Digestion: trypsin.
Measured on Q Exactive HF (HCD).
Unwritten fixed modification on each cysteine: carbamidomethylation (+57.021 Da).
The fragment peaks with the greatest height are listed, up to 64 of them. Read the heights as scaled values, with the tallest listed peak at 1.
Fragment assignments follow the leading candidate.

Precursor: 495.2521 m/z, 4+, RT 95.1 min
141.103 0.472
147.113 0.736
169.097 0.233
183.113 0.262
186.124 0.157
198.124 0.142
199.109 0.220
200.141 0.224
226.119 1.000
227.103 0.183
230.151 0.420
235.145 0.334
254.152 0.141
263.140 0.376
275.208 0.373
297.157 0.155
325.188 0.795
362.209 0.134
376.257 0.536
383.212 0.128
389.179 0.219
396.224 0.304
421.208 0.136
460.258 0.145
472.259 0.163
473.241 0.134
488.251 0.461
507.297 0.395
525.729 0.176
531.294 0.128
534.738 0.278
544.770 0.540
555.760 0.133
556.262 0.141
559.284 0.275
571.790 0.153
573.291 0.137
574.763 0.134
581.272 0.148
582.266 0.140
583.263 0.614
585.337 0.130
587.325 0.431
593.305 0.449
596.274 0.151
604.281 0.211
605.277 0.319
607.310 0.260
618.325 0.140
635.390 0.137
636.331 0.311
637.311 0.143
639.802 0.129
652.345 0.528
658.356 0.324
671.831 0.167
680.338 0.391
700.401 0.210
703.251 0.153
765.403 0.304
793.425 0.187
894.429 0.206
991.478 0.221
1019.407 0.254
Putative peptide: not identified
Measured neutral mass: 1976.979 Da